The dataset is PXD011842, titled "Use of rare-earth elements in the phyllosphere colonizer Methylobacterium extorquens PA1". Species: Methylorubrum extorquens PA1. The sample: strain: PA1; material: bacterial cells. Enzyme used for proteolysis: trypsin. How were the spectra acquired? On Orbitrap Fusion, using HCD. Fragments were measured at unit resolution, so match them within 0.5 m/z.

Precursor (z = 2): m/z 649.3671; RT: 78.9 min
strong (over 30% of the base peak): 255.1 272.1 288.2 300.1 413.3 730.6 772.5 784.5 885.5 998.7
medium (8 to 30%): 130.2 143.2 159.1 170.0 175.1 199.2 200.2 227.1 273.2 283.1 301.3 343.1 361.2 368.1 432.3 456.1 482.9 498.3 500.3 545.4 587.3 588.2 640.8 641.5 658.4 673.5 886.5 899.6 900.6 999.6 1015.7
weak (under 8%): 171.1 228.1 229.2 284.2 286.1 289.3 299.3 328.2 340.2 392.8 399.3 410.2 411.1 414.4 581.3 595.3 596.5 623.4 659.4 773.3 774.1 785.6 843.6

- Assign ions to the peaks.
  175.1 -> y1 +R; 288.2 -> y2 +I; 500.3 -> y4 +PD; 587.3 -> y5 +S; 658.4 -> y6 +A; 772.5 -> y7 +N; 885.5 -> y8 +L; 998.7 -> y9 +L; 300.1 -> b2 +WL; 413.3 -> b3 +L; 283.1 -> b2-NH3; 623.4 -> b5-NH3; 272.1 -> a2; 498.3 -> a4; 414.4 -> b3+i; 588.2 -> y5+i; 659.4 -> y6+i; 886.5 -> y8+i; 999.6 -> y9+i

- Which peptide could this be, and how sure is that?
  1. WLLLNASPDIR [99%]

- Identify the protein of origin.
  Coenzyme PQQ synthesis protein B (pqqB, A9W3R2), residues 51 to 61.

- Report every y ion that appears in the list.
  y1, y2, y4, y5, y6, y7, y8 and y9.

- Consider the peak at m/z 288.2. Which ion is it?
  m/z 288.2 is identified as y2, representing the last 2 residues (IR), charge 1+.

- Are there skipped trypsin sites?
  None were missed.